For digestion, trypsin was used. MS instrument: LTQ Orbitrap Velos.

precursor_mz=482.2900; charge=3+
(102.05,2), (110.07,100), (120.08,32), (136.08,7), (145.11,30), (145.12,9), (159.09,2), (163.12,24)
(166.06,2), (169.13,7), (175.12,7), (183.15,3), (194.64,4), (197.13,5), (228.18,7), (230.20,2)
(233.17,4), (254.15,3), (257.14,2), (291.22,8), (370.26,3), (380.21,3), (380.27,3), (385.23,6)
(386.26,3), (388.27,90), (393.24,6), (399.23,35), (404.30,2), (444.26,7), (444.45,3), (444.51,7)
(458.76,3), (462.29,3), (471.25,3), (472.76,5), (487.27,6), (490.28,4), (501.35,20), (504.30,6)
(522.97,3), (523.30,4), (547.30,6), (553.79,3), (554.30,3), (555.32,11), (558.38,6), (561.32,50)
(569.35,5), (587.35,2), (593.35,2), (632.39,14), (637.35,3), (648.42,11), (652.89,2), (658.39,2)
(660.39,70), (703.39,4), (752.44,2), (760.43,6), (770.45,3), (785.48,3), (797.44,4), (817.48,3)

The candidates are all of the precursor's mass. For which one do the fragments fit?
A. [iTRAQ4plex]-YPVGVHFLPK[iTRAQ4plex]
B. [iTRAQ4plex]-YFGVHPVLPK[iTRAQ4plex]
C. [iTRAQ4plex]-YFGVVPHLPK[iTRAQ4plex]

Select A ([iTRAQ4plex]-YPVGVHFLPK[iTRAQ4plex]). Matched fragment ions of the b and y series: 14 for A, 6 for B and 6 for C.

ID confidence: very high
Labelled peaks: 110.07 [H immonium]; 120.08 [F immonium]; 136.08 [Y immonium]; 169.13 [int(PV-CO)]; 194.64 [y2^2]; 197.13 [int(PV)]; 254.15 [int(PVG)]; 291.22 [y1]; 370.26 [y2-H2O]; 388.27 [y2]; 393.24 [y5^2]; 399.23 [b6^2]; 472.76 [b7^2]; 490.28 [int(PVGVH)]; 501.35 [y3]; 504.30 [b3]; 561.32 [b4]; 569.35 [y9^2]; 632.39 [a5]; 637.35 [int(PVGVHF)]; 648.42 [y4]; 660.39 [b5]; 785.48 [y5]; 797.44 [b6]